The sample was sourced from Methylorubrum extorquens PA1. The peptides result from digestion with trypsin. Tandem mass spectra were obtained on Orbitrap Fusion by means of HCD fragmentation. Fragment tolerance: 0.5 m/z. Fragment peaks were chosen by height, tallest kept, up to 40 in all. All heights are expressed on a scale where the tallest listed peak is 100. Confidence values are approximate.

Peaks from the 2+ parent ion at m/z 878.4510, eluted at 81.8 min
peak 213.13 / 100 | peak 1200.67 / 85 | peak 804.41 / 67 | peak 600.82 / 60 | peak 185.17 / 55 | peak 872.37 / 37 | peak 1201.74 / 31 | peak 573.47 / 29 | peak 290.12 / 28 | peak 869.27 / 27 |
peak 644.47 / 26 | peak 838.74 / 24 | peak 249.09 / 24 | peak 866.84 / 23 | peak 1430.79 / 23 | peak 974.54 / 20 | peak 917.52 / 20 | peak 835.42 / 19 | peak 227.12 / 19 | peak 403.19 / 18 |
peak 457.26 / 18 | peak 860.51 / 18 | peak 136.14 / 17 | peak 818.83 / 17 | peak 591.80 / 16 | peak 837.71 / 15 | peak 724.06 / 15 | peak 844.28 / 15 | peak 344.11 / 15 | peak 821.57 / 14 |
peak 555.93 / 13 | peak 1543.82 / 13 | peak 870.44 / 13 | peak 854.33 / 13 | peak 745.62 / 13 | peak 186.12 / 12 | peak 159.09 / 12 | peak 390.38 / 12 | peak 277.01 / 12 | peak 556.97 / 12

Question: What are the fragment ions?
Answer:
m/z 290.12: y(2) +DR
m/z 403.19: y(3) +I
m/z 573.47: y(5) +GL
m/z 644.47: y(6) +A
m/z 804.41: y(7) +C(cam)
m/z 917.52: y(8) +L
m/z 974.54: y(9) +G
m/z 1200.67: y(11) +PE
m/z 600.82: y(11)++
m/z 1430.79: y(13) +DD
m/z 1543.82: y(14) +L
m/z 213.13: b(2) +VL
m/z 591.80: y(11)-H2O++
m/z 821.57: b(8)-H2O
m/z 185.17: a(2)
m/z 869.27: parent-H2O++
m/z 1201.74: y(11) isotope

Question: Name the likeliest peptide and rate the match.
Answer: VLLDDPEGLC(cam)AGLIDR - very strong, 99%

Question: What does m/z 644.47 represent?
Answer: m/z 644.47 corresponds to y(6), i.e. the last 6 residues (AGLIDR), charge 1+.

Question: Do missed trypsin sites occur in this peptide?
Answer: Zero.